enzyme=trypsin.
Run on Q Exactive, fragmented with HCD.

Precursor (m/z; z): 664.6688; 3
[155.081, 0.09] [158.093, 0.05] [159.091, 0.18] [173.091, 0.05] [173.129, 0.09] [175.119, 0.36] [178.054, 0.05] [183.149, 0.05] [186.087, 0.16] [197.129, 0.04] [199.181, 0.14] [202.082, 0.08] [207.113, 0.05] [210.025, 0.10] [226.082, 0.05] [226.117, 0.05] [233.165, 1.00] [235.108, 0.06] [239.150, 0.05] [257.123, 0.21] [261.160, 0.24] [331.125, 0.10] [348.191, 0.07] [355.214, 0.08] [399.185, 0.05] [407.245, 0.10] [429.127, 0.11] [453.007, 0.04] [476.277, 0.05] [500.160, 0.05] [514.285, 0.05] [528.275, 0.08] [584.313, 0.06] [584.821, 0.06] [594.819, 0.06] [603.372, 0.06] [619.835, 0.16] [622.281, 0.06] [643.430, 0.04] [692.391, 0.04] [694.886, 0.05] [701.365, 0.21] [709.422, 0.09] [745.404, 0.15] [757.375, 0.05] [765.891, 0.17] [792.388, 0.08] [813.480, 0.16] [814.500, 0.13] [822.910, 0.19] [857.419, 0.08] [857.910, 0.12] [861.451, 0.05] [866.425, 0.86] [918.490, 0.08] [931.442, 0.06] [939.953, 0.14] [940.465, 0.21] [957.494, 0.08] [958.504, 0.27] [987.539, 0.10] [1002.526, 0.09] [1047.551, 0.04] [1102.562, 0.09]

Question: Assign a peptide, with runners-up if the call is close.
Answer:
- LFSNEYASEIEGALHRR: 0.99

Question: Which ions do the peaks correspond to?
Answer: y1-NH3 (158.093), y1 (175.119), internal SN (202.082), internal FS-CO (207.113), a2 (233.165), internal FS (235.108), b2 (261.160), internal SNE (331.125), b3 (348.191), y6++ (355.214), y8++ (476.277), y10++ (584.313), y11++ (619.835), y6-NH3 (692.391), y12++ (701.365), y6 (709.422), y13-NH3++ (757.375), y13++ (765.891), y14++ (822.910), y15-H2O++ (857.419), y15-NH3++ (857.910), y15++ (866.425), y16-NH3++ (931.442), y16++ (939.953)

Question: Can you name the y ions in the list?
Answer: y1, y6, y8, y10, y11, y12, y13, y14, y15 and y16.